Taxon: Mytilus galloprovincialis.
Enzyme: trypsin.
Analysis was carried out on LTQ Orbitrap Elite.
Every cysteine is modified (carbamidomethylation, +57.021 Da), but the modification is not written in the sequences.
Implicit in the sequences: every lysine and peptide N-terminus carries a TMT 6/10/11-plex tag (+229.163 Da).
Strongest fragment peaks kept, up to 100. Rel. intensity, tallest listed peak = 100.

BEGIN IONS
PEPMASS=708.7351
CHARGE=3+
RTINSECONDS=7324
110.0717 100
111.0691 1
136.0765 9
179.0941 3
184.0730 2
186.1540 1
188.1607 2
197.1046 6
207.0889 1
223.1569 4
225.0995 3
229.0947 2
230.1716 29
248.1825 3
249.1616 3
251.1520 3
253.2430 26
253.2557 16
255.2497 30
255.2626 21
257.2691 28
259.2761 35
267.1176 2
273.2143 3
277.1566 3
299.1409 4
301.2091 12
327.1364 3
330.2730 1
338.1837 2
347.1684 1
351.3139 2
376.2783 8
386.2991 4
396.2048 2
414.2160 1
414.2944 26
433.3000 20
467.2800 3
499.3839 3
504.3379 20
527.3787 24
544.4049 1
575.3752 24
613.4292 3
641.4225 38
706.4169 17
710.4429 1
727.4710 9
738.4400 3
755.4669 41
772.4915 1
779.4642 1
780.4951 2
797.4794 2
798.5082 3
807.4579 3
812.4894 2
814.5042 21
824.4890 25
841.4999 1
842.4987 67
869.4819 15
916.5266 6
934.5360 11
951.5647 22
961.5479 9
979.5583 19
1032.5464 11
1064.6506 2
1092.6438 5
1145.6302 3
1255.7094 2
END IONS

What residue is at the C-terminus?
That is lysine (K).

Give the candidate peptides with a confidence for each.
ALLNNSHLYYMAAGK
Confidence: 99%
Close rivals: nothing close

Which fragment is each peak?
110.0717,Imm-H
842.4987,b6
755.4669,b5
641.4225,b4
230.1716,tag ion
414.2944,b2
824.4890,b6-18
575.3752,y4
527.3787,b3
951.5647,a7
814.5042,a6
433.3000,y2
504.3379,y3
979.5583,b7
706.4169,y5
869.4819,y6
301.2091,b1
1032.5464,y7
727.4710,a5
136.0765,Imm-Y
961.5479,b7-18
376.2783,y1
197.1046,int. SH-28
1092.6438,b8
299.1409,int. YY-28
386.2991,a2
223.1569,int. HL-28
249.1616,int. LY-28
738.4400,b5-17
225.0995,int. SH
273.2143,a1
277.1566,int. LY
1145.6302,y8
327.1364,int. YY
613.4292,a4
499.3839,a3
251.1520,int. HL
229.0947,int. NN
1255.7094,b9
338.1837,int. SHL
1064.6506,a8
207.0889,int. SH-18
414.2160,int. HLY

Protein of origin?
Dihydrolipoyl dehydrogenase (MGAL_10B044191, A0A8B6DQH5), residues 86 to 100.